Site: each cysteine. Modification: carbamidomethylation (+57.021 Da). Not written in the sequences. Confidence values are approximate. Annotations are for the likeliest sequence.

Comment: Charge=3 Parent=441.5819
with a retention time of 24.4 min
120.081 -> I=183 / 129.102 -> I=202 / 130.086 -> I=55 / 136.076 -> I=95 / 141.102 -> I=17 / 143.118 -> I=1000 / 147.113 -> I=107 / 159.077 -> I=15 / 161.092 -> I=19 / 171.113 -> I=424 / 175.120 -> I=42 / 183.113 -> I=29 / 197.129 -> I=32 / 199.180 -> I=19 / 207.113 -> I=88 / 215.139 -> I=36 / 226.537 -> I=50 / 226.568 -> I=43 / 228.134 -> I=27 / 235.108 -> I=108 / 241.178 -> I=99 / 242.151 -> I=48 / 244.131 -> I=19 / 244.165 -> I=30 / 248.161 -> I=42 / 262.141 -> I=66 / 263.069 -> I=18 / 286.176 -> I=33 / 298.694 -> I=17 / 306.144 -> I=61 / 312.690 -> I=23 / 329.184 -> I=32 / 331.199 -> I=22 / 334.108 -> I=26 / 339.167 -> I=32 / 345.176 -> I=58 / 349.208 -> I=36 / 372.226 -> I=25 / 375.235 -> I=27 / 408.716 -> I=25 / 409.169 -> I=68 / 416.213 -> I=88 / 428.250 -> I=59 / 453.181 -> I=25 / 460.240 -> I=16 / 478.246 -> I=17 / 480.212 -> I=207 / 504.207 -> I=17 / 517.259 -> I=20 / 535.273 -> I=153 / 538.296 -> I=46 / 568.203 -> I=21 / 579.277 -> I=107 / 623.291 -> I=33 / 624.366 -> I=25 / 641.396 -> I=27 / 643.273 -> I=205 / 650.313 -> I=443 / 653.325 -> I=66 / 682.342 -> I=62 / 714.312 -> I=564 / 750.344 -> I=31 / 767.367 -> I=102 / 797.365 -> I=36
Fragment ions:
ion	m/z
y1 +K	147.113
y2 +T	248.161
y3 +T	349.208
y4 +E	478.246
y5 +G	535.273
y6 +F	682.342
y7 +D	797.365
b2²⁺ +KK	129.102
b6	641.396
b10²⁺	538.296
y1-NH3	130.086
y3-H2O	331.199
y4-H2O	460.240
y5-H2O	517.259
b6-NH3	624.366
b6-NH3²⁺	312.690
immonium F	120.081
Possible peptides:
1) KKLGVDFGETTK (almost certain, 99%)
Theoretical neutral mass: 1321.7242 Da
Precursor error: -0.2 ppm
Intensity explained: 19%
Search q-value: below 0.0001
Precursor neutral mass: 1321.724 Da
Stretches of unproven order: L3-V5

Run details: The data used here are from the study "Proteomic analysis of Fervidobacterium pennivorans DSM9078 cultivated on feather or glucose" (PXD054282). Taxonomy: Fervidobacterium pennivorans DSM 9078. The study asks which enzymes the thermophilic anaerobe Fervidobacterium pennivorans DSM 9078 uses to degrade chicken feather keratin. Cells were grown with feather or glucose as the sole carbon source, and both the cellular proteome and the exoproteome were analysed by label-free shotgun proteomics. The sample: strain: DSM 9078; genome: CP003260. Proteins were cut into peptides with trypsin. What were the spectra measured on? Orbitrap Exploris 480.